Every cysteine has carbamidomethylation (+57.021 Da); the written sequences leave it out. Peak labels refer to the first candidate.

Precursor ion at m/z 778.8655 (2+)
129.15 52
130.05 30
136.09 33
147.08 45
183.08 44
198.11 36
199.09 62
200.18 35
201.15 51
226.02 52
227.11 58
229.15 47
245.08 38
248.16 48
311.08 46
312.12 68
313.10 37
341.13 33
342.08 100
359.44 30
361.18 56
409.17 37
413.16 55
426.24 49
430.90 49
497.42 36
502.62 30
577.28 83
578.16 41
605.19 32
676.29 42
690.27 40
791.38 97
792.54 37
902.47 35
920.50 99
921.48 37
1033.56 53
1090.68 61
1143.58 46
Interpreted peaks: y1 (147.08); a2 (201.15); b2 (229.15); y2 (248.16); b3-H3PO4 (312.12); y3 (361.18); b4-H3PO4 (426.24); y5 (577.28); y5 isotope (578.16); y6 (676.29); y7 (791.38); y7 isotope (792.54); y8 (920.50); y8 isotope (921.48); y9 (1033.56)
Leading candidate: LDT(ph)NLEDVTDITK
Match probability: 0.99
Other possibilities: nothing close
Modified residues: phosphorylation on T3 | Protein: Adenylate cyclase (CYR1, P08678) | Protein positions: 387-399 | Residues the ladder does not order: L1-D2, T3-N4, T9-D10

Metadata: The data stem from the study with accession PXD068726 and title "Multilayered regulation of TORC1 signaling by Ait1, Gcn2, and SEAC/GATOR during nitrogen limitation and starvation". The analysed material came from Saccharomyces cerevisiae. Proteins were proteolysed with trypsin. Spectrometer: Orbitrap Fusion Lumos. Fragment tolerance: 0.5 m/z.